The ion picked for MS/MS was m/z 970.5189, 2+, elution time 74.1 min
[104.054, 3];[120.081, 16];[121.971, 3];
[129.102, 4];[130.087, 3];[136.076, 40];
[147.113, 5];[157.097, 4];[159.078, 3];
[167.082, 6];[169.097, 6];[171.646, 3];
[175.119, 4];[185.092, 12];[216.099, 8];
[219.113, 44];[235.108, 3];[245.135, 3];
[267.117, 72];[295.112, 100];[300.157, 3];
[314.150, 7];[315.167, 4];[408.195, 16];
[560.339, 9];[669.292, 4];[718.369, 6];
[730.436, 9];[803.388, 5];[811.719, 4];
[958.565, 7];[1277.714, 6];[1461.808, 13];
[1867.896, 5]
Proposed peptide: YMIAPSFTALDAVSQVVK 90%
Mass error: +5.5 ppm; Intensity explained: 80%; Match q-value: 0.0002
Peak labels: imm M at 104.054; imm F at 120.081; y1-18 at 129.102; y1-17 at 130.087; imm Y at 136.076; y1 at 147.113; internal PS-28 at 157.097; internal PS-18 at 167.082; internal AP at 169.097; internal PS at 185.092; internal SQ at 216.099; internal SF at 235.108; internal MI at 245.135; a2 at 267.117; b2 at 295.112; internal ALD at 300.157; internal VSQ at 315.167; b3 at 408.195; y5 at 560.339; y7 at 730.436; y9 at 958.565; y12 at 1277.714; y14 at 1461.808

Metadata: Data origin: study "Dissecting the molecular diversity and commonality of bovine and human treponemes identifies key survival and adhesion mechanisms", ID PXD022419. Recorded for this sample: material: cell pellet. The protease here was trypsin. Spectrometer: Q Exactive.